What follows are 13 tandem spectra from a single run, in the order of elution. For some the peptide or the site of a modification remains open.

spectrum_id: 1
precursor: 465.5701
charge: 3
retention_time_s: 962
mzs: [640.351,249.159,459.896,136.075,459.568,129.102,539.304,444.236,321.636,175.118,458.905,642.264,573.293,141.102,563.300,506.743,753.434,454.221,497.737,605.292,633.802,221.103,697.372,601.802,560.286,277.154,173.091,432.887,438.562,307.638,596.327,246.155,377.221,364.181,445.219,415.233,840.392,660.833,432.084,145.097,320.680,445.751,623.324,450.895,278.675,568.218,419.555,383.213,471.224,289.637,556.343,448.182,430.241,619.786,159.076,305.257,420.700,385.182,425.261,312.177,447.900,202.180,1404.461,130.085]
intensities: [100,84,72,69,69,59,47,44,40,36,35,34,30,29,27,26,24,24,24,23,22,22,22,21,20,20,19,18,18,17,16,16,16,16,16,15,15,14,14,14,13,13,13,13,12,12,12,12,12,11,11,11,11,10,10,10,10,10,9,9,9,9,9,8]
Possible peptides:
#1 KM[Oxidation]GDH[Carbamidomethyl]LTNLHR (toss-up, 40%)
#2 KM[Oxidation]GD[Carbamidomethyl]HLTNLHR (long shot, 30%)
Ions assigned (top candidate): 640.35 (y5), 459.90 (precursor-NH3^3), 459.57 (precursor-H2O^3), 539.30 (y4), 444.24 (precursor-CH4SO^3), 321.64 (b5^2), 175.12 (y1), 642.26 (b5), 753.43 (y6), 633.80 (y10^2), 601.80 (y10-CH4SO^2), 560.29 (y9^2), 377.22 (y6^2), 320.68 (y5^2), 623.32 (y5-NH3), 448.18 (b4), 425.26 (y3), 312.18 (y2)

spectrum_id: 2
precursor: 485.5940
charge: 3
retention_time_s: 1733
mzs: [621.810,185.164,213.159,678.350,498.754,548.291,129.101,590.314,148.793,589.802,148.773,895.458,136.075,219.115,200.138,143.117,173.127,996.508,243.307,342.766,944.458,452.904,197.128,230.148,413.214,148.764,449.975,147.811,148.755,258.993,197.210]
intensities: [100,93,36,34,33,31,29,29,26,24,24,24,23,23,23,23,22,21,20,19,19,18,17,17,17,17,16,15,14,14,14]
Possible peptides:
#1 VIM[Oxidation]VTGDH[Carbamidomethyl]PITAK (long shot, 30%)
#2 VIM[Oxidation]VTGD[Carbamidomethyl]HPITAK (long shot, 10%)
Ions assigned (top candidate): 621.81 (y11^2), 185.16 (a2), 213.16 (b2), 678.35 (y12^2), 498.75 (y9^2), 548.29 (y10^2), 129.10 (y1-H2O), 895.46 (y8), 200.14 (y2-H2O), 996.51 (y9)

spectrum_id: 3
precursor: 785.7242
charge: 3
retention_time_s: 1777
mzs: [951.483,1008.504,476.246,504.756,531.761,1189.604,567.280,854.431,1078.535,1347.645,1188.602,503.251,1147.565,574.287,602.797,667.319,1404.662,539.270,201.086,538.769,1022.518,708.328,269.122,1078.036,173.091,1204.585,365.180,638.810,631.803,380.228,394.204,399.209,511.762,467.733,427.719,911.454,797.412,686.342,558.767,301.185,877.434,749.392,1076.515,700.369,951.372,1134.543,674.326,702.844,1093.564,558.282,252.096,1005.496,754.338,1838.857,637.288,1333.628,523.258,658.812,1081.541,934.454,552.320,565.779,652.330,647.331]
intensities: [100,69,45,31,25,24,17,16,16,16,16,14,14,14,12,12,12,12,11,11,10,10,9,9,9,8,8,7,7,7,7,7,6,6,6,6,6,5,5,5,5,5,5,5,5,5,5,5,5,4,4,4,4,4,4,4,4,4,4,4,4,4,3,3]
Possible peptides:
#1 AEPPK[Carbamidomethyl]APEQEQAAPGPAAGGEAPK (long shot, 20%)
#2 AEPPKAPE[Carbamidomethyl]QEQAAPGPAAGGEAPK (long shot, 20%)
Ions assigned (top candidate): 951.48 (y11), 476.25 (y11^2), 854.43 (y10), 1078.54 (y22^2+i), 503.25 (b9^2), 602.80 (y14-NH3^2), 667.32 (b12^2), 1404.66 (b13), 539.27 (y13-NH3^2+i), 201.09 (b2), 538.77 (y13-NH3^2), 1022.52 (y12), 1078.04 (y22^2), 173.09 (a2), 1204.59 (y14-NH3), 631.80 (b11^2), 380.23 (int PPK[Carbamidomethyl]), 394.20 (int PGPAA), 399.21 (y9^2), 511.76 (y12^2), 467.73 (y11-NH3^2), 427.72 (y10^2), 797.41 (y9), 558.77 (b10-H2O^2), 877.43 (b8), 1076.52 (y13-NH3), 700.37 (y8), 1134.54 (b10), 702.84 (b13^2), 1093.56 (y13), 558.28 (y6), 1005.50 (b9), 1333.63 (b12), 658.81 (b12-NH3^2), 934.45 (y11-NH3)

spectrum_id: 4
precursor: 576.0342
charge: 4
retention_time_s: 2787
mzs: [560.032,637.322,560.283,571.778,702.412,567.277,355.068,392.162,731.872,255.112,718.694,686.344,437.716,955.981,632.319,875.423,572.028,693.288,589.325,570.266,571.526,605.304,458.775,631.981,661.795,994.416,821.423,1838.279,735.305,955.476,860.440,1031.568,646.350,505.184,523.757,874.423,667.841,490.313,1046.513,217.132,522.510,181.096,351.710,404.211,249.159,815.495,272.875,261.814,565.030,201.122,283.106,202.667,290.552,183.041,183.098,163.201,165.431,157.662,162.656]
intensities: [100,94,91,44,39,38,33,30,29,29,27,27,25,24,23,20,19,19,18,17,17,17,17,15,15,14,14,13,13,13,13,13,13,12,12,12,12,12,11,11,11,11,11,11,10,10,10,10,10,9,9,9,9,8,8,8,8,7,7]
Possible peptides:
#1 M[Oxidation]PFPVNHGASSEDTLLK[Carbamidomethyl]DAAK (likely, 65%)
Ions assigned: 560.03 (precursor-CH4SO^4), 637.32 (y18^3), 560.28 (precursor-CH4SO^4+i), 571.78 (precursor-NH3^4), 702.41 (y6), 392.16 (b3), 731.87 (y14^2), 718.69 (y20^3), 686.34 (y19^3), 955.98 (y18^2+i), 572.03 (precursor-NH3^4+i), 693.29 (b13^2), 589.33 (y5), 570.27 (b5-H2O), 571.53 (precursor-H2O^4), 458.78 (y8^2), 735.31 (b14-NH3^2), 955.48 (y18^2), 1031.57 (y9), 667.84 (y12^2), 181.10 (b2-CH4SO), 351.71 (y6^2), 404.21 (y4), 815.50 (y7), 201.12 (y2-NH3)

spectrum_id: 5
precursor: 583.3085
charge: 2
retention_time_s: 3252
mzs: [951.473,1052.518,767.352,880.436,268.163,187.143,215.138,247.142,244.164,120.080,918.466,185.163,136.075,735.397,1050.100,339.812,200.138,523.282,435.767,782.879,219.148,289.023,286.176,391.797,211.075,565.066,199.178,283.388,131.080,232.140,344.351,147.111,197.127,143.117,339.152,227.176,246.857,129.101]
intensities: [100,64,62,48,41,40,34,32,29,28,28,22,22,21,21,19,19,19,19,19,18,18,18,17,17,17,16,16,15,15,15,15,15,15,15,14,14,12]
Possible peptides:
#1 ITALD[Carbamidomethyl]EFATK (long shot, 30%)
#2 ITALDE[Carbamidomethyl]FATK (long shot, 20%)
Ions assigned (top candidate): 951.47 (y8), 1052.52 (y9), 767.35 (y6), 880.44 (y7), 268.16 (b3-H2O), 187.14 (a2), 215.14 (b2), 120.08 (imm(F)), 286.18 (b3), 147.11 (y1), 197.13 (b2-H2O), 129.10 (y1-H2O)

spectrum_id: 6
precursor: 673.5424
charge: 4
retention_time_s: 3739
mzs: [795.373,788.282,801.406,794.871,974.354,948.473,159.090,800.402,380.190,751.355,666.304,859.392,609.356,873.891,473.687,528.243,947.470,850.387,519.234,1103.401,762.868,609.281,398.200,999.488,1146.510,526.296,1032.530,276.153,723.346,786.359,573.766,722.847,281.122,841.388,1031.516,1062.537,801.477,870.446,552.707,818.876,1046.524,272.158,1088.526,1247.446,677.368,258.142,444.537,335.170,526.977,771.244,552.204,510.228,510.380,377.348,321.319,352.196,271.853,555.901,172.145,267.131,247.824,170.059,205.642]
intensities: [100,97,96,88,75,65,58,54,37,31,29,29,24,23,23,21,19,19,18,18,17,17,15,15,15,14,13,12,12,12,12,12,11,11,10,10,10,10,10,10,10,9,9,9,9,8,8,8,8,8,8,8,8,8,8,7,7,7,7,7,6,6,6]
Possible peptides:
#1 [Carbamidomethyl]-KPDC[Carbamidomethyl]DDWESGLNAM[Oxidation]EC[Carbamidomethyl]ALHLEK (toss-up, 50%)
#2 K[Carbamidomethyl]PDC[Carbamidomethyl]DDWESGLNAM[Oxidation]EC[Carbamidomethyl]ALHLEK (long shot, 10%)
#3 KPD[Carbamidomethyl]C[Carbamidomethyl]DDWESGLNAM[Oxidation]EC[Carbamidomethyl]ALHLEK (long shot, 10%)
Ions assigned (top candidate): 795.37 (y14^2+i), 788.28 (b6), 794.87 (y14^2), 974.35 (b7), 159.09 (imm(W)), 380.19 (b3-H2O), 751.36 (y13^2), 666.30 (y11^2), 859.39 (y15^2), 850.39 (y15-H2O^2), 1103.40 (b8), 762.87 (y14-CH4SO^2), 609.28 (y10^2), 398.20 (b3), 999.49 (y8), 1146.51 (y9), 526.30 (y4), 276.15 (y2), 723.35 (y12^2+i), 786.36 (y14-NH3^2), 573.77 (y9^2), 722.85 (y12^2), 870.45 (y7), 552.71 (b8^2+i), 1247.45 (b10), 258.14 (y2-H2O), 444.54 (y11^3), 552.20 (b8^2)

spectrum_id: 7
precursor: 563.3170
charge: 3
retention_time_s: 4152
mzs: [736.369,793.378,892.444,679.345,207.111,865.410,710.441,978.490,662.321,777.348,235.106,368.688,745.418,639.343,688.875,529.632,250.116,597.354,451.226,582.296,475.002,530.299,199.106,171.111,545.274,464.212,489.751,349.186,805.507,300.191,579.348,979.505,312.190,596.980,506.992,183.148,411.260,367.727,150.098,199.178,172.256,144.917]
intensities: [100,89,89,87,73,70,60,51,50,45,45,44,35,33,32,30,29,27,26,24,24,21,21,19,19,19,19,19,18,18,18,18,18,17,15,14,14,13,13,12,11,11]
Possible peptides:
#1 TPLVSVLLEGPPH[Carbamidomethyl]SGK (toss-up, 60%)
#2 TPLVSVLLEGPPHSGK[Carbamidomethyl] (long shot, 10%)
Ions assigned (top candidate): 736.37 (y7), 679.35 (y6), 865.41 (y8), 710.44 (b7), 978.49 (y9), 662.32 (y6-NH3), 368.69 (y7^2), 745.42 (y14^2), 639.34 (y12^2), 688.88 (y13^2), 529.63 (y15^3), 597.35 (b6), 582.30 (y5), 199.11 (b2), 171.11 (a2), 489.75 (y9^2), 805.51 (b8-H2O), 300.19 (int LVS), 579.35 (b6-H2O), 312.19 (b3), 411.26 (b4)

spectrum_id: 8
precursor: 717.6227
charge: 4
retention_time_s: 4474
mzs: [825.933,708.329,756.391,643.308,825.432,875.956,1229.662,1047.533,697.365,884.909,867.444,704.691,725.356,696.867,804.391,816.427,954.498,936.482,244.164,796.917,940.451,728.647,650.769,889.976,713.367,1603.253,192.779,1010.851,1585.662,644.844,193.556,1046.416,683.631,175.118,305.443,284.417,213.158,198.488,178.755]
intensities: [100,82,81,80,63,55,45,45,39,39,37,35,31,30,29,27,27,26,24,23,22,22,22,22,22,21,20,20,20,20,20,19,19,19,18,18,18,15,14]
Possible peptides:
#1 [Carbamidomethyl]-VPIM[Oxidation]ELPTYTGSIYPTVKPYHYPK (long shot, 35%)
Ions assigned: 825.93 (y14^2+i), 756.39 (b6), 643.31 (b5), 825.43 (y14^2), 875.96 (y15^2), 1229.66 (y10), 1047.53 (y18-H2O^2), 697.37 (y11^2+i), 867.44 (y15-NH3^2), 704.69 (y18^3), 696.87 (y11^2), 804.39 (y6), 816.43 (y14-H2O^2), 954.50 (b8), 936.48 (b8-H2O), 244.16 (y2), 796.92 (y13^2), 713.37 (precursor-NH3^4)

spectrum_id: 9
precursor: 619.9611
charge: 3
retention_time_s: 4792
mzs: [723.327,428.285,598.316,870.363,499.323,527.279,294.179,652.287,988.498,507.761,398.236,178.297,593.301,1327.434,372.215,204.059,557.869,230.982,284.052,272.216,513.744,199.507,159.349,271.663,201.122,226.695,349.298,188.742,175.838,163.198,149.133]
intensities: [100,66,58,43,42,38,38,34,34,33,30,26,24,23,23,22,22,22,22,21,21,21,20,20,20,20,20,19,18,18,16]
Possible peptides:
#1 [Carbamidomethyl]-LNLEAINYM[Oxidation]AADGDFK (toss-up, 40%)
Ions assigned: 723.33 (y7), 598.32 (b5), 870.36 (y8), 527.28 (b4), 294.18 (y2), 652.29 (y6), 988.50 (b8), 398.24 (b3)

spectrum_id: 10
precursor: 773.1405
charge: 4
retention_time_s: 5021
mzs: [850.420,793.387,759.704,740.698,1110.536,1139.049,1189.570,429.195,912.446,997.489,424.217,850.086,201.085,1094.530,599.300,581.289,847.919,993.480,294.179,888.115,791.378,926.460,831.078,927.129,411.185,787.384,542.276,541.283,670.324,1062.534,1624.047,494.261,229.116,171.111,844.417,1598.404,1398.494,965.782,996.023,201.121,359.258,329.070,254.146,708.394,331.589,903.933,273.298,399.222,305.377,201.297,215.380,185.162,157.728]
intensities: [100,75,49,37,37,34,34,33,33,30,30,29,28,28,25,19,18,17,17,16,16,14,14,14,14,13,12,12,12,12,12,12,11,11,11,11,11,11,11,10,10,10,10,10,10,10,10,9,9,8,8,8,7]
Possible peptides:
#1 EALDLGITGPEGIEISRPEELEAEATH[Carbamidomethyl]R (long shot, 35%)
Ions assigned: 793.39 (y21^3), 759.70 (y20^3), 740.70 (y19^3), 1110.54 (y19^2), 1139.05 (y20^2), 1189.57 (y21^2), 429.20 (b4), 912.45 (y15^2), 997.49 (y17^2), 850.09 (y23^3), 201.09 (b2), 1094.53 (y9-H2O), 599.30 (b6), 581.29 (b6-H2O), 847.92 (y14^2), 791.38 (y13^2), 831.08 (y22^3), 411.19 (b4-H2O), 542.28 (b5), 541.28 (y4), 670.32 (y5), 229.12 (int LD), 171.11 (int LG), 201.12 (int IS), 903.93 (y15-NH3^2), 399.22 (int LDLG)

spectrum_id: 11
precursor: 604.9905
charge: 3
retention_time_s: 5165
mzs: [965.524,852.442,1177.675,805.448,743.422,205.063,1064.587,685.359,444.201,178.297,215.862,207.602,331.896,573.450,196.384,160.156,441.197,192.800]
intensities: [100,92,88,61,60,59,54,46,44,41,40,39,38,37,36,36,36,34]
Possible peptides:
#1 GM[Oxidation]GGAFVLVLYDEIK[Carbamidomethyl]K (long shot, 15%)
#2 GM[Oxidation]GGAFVLVLYD[Carbamidomethyl]EIKK (long shot, 10%)
#3 GM[Oxidation]GGAFVLVLYDE[Carbamidomethyl]IKK (long shot, 10%)
Ions assigned (top candidate): 965.52 (y7), 852.44 (y6), 1177.68 (y9), 205.06 (b2), 1064.59 (y8), 685.36 (b8-CH4SO)

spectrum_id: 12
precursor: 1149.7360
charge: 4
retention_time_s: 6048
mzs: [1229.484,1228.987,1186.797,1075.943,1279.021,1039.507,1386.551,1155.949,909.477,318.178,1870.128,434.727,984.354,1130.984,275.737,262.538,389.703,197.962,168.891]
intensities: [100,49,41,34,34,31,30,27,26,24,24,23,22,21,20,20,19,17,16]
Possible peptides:
#1 FVAISDLYEPIDDGC[Carbamidomethyl]ESQVFC[Carbamidomethyl]SC[Carbamidomethyl]SYDATTHFETTC[Carbamidomethyl]N[Deamidated]DIK (toss-up, 45%)
Ions assigned: 1229.48 (y20^2), 1186.80 (y30^3), 1075.94 (y18^2), 1279.02 (y21^2), 1386.55 (y23^2), 1155.95 (y19^2), 909.48 (b8), 318.18 (b3)

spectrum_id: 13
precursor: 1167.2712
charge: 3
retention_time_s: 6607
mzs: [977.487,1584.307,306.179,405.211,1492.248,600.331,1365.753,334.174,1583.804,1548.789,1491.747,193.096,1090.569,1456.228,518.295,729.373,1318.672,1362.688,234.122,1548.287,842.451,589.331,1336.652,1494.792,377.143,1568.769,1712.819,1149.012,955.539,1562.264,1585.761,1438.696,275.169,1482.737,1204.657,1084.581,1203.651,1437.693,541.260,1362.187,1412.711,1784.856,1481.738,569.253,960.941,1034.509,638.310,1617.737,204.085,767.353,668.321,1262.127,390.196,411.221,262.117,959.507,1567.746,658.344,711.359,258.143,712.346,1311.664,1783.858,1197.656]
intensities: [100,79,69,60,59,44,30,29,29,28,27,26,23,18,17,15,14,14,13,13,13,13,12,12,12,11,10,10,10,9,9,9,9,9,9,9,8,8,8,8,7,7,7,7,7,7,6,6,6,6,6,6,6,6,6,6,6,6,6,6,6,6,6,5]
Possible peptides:
#1 [Carbamidomethyl]-YIAIASTTVETTDPEKEVEPALELLEPIDQK (likely, 65%)
Ions assigned: 1584.31 (y29^2+i), 306.18 (a2), 405.21 (b3), 1492.25 (y27^2+i), 600.33 (y5), 1365.75 (y12), 334.17 (b2), 1583.80 (y29^2), 1548.79 (y28^2+i), 1491.75 (y27^2), 193.10 (a1), 1456.23 (y26^2), 518.30 (b4), 729.37 (y6), 1362.69 (y24^2+i), 1548.29 (y28^2), 842.45 (y7), 589.33 (b5), 1494.79 (y13), 955.54 (y8), 275.17 (y2), 1482.74 (y27-H2O^2), 1084.58 (y9), 1362.19 (y24^2), 1412.71 (y25^2), 1262.13 (y22^2), 390.20 (y3), 411.22 (int EPAL), 959.51 (b9-H2O), 711.36 (y6-H2O), 258.14 (y2-NH3), 712.35 (y6-NH3), 1311.66 (y23^2), 1197.66 (y10)

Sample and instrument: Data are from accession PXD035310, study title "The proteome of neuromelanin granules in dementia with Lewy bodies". The sample was taken from Homo sapiens. Enzyme: trypsin. The mass spectrometer used was Orbitrap Fusion Lumos, with HCD as the fragmentation method.